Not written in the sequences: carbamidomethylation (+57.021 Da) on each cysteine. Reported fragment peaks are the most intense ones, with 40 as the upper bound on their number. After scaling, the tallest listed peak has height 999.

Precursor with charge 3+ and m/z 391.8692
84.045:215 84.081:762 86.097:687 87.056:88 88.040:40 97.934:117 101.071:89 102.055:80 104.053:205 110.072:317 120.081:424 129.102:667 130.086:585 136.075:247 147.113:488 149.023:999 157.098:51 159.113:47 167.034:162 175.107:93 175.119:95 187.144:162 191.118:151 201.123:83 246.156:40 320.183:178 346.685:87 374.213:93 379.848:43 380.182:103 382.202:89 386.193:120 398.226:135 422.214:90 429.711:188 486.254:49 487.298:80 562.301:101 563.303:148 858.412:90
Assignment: TTISHDQLMK (highly likely)
Modified residues: none; Monoisotopic mass: 1172.5860 Da; Intensity explained: 55%; Bonds covered: 4 of 9; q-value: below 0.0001; Source protein: carbonic anhydrase (NEMVEDRAFT_v1g90817, A7RRH8); Order not fixed by the main ion series: H5-M9
Explained peaks: 84.081 [Imm-K-NH3], 86.097 [Imm-L/I], 129.102 [y1-H2O], 130.086 [y1-NH3], 147.113 [y1], 110.072 [Imm-H], 84.045 [Imm-Q-NH3], 104.053 [Imm-M], 429.711 [y7 2+], 386.193 [y6 2+], 175.107 [a2], 374.213 [y3-NH3], 858.412 [y7], 101.071 [Imm-Q], 486.254 [y8 2+], 88.040 [Imm-D]

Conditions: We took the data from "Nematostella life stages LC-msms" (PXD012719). This sample is of Nematostella vectensis origin. The proteins were cleaved with trypsin. The fragmentation method was HCD, and the measurements were made on Q Exactive.